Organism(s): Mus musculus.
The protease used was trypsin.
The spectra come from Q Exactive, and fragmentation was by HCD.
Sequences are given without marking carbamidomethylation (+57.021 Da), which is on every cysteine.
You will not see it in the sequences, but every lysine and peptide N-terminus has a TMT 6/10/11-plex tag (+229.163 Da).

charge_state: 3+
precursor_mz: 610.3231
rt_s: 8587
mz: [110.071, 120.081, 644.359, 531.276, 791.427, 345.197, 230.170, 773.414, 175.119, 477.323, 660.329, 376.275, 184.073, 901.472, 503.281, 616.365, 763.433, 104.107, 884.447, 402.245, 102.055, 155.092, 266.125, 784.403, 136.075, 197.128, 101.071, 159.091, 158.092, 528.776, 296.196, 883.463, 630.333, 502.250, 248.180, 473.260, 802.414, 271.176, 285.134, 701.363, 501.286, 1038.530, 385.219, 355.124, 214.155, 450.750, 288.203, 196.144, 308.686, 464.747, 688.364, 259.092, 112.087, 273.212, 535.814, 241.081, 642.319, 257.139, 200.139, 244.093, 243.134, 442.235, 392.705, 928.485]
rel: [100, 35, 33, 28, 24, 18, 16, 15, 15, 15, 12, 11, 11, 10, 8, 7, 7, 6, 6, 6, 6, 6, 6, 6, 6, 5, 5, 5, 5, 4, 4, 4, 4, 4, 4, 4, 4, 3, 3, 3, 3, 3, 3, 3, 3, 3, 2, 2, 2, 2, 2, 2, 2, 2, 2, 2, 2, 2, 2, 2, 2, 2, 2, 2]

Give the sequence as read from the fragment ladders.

Charge 3+ and m/z 610.3231 put the neutral mass of the precursor at 1827.947 Da.

y ladder, read from the C-terminal end, beginning with water plus a proton (19.018):
y1 175.119: +156.101 = R
y2 288.203: +113.084 = L/I
y3 402.245: +114.042 = N
y5 660.329: +258.084 = perhaps E + E
y6 773.414: +113.085 = L/I
y7 901.472: +128.058 = Q
y8 1038.530: +137.058 = H
What remains between the final y ion and the whole peptide (MH+)? 790.42 = a gap (residues unknown)

b fragments, read from the N-terminus, starting with one proton (1.007):
b1 345.197: +344.190 = D with the terminal +229.16
b2 531.276: +186.079 = W
b3 644.359: +113.083 = L/I
b4 791.427: +147.068 = F
b5 928.485: +137.058 = H

Reading, N- to C-terminus: DWLFHQL[258.084 Da]NLR (unresolved stretches are given as masses). Mass does not tell L from I, so L stands for either.

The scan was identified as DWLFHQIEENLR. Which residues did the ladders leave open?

258.084 Da is EE, whose residues add up to 258.085.
The whole peptide comes to 1827.947 Da, against 1827.947 measured.

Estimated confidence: 99%
Matched peaks: {"101.071": "imm Q", "102.055": "imm E", "110.071": "imm H", "112.087": "imm R-17", "120.081": "imm F", "158.092": "y1-17", "159.091": "imm W", "175.119": "y1", "230.170": "tag ion", "241.081": "int EE-18", "243.134": "int IE", "244.093": "int EN", "257.139": "y4-18^2", "259.092": "int EE", "266.125": "int HQ", "271.176": "y2-17", "285.134": "int FH", "288.203": "y2", "345.197": "b1", "385.219": "y3-17", "402.245": "y3", "442.235": "y7-18^2", "464.747": "b5^2", "503.281": "a2", "528.776": "b6^2", "531.276": "b2", "616.365": "a3", "642.319": "y5-18", "644.359": "b3", "660.329": "y5", "763.433": "a4", "773.414": "y6", "791.427": "b4", "883.463": "y7-18", "884.447": "y7-17", "901.472": "y7", "928.485": "b5", "1038.530": "y8"}